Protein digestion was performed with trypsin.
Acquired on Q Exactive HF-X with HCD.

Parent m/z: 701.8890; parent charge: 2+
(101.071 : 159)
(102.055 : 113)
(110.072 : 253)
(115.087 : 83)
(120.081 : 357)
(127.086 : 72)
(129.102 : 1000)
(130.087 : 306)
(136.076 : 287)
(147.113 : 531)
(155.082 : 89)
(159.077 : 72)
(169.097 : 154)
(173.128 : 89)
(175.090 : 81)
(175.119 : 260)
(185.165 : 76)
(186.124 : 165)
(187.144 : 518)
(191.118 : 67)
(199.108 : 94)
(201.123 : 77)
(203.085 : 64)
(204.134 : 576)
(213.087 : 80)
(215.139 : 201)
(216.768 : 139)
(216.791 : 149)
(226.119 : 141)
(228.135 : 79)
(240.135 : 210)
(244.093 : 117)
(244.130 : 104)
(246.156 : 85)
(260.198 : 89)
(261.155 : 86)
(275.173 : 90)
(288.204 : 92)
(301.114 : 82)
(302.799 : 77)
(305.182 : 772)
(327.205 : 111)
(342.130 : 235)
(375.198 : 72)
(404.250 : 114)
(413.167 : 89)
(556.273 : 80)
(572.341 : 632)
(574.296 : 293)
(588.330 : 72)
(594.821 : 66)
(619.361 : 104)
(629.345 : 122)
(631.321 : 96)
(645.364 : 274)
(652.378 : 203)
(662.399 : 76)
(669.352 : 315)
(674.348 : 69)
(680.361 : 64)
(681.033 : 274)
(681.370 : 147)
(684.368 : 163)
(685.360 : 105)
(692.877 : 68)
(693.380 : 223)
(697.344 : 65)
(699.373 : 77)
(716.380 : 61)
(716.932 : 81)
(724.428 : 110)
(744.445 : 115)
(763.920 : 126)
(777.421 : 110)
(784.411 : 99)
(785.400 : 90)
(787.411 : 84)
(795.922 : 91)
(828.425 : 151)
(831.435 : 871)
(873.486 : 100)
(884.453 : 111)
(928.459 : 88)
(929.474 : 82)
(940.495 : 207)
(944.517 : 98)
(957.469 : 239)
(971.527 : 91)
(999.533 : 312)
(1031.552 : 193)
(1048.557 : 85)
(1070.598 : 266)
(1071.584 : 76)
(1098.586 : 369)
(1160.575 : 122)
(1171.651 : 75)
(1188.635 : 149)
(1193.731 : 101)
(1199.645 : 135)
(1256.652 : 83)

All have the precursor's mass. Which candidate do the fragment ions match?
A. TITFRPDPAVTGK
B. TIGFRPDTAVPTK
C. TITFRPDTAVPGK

Option A, TITFRPDPAVTGK. In terms of matched b and y ions, the counts are 14 for A, 6 for B and 11 for C.

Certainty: firm
Annotation: 120.081 F immonium | 129.102 y1-H2O | 130.087 y1-NH3 | 147.113 y1 | 186.124 y2-H2O | 187.144 a2 | 204.134 y2 | 215.139 b2 | 305.182 y3 | 404.250 y4 | 572.341 y6 | 594.821 y11 2+ | 619.361 b5 | 669.352 y7-H2O | 692.877 parent-H2O 2+ | 693.380 parent-NH3 2+ | 831.435 b7 | 971.527 a9 | 999.533 b9 | 1070.598 a10 | 1098.586 b10 | 1171.651 a11 | 1188.635 y11 | 1199.645 b11 | 1256.652 b12